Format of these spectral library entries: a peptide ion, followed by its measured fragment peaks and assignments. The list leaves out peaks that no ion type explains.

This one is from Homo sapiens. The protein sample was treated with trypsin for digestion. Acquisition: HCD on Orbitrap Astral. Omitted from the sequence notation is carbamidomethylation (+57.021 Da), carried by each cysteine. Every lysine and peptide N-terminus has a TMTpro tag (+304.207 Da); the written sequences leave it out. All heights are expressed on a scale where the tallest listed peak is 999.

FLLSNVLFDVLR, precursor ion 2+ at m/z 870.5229
```
175.118 / 655 = y1
301.149 / 259 = internal SNV
376.184 / 542 = internal LFD
387.274 / 637 = y3
424.285 / 445 = a1
431.258 / 437 = y7++
452.287 / 999 = b1
565.364 / 898 = b2
660.434 / 593 = b3-H2O
678.448 / 291 = b3
978.597 / 686 = b6
1062.593 / 483 = y9
1091.686 / 246 = b7
1288.754 / 567 = y11
```
How sure: 99%

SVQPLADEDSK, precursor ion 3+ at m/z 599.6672
```
305.214 / 76 = tag ion
360.102 / 50 = internal DED
392.245 / 199 = b1
397.208 / 176 = internal PLAD
451.320 / 459 = y1
473.305 / 87 = b2-H2O
491.314 / 268 = b2
538.352 / 256 = y2
591.378 / 103 = a3
619.374 / 999 = b3
653.378 / 146 = y3
764.406 / 92 = y4-H2O
897.445 / 98 = y5
968.483 / 89 = y6
```
How sure: 99%

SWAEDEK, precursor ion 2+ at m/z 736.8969
```
305.213 / 234 = tag ion
364.248 / 328 = a1
392.246 / 999 = b1
451.322 / 670 = y1
550.333 / 169 = a2
580.362 / 425 = y2
649.366 / 347 = b3
695.390 / 959 = y3
778.401 / 135 = b4
806.422 / 144 = y4-H2O
893.432 / 547 = b5
895.468 / 362 = y5
1081.549 / 306 = y6
```
How sure: 99%

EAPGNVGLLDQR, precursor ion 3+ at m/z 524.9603
```
155.081 / 128 = internal PG
175.119 / 271 = y1
186.123 / 69 = internal NV-CO
214.119 / 78 = internal NV
244.092 / 103 = internal DQ
269.125 / 125 = internal PGN
286.151 / 221 = y2-NH3
303.177 / 989 = y2
418.207 / 163 = y3
434.255 / 508 = b1
477.299 / 154 = a2
487.286 / 61 = b2-H2O
505.295 / 999 = b2
531.289 / 354 = y4
644.371 / 261 = y5
659.367 / 346 = b4
701.392 / 926 = y6
773.411 / 593 = b5
800.457 / 129 = y7
912.474 / 96 = b7-NH3
929.505 / 56 = b7
```
How sure: 99%

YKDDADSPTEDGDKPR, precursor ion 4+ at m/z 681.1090
```
175.118 / 556 = y1
272.170 / 391 = y2
305.217 / 573 = tag ion
352.739 / 743 = y3++
438.766 / 755 = y5++
508.309 / 236 = b3++
565.821 / 561 = b4++
658.856 / 999 = b6++
659.845 / 447 = y9++
702.364 / 332 = b7++
703.364 / 533 = y10++
792.409 / 229 = b9-H2O++
796.400 / 538 = y12++
1318.698 / 268 = y9
1591.820 / 395 = y12
```
How sure: 99%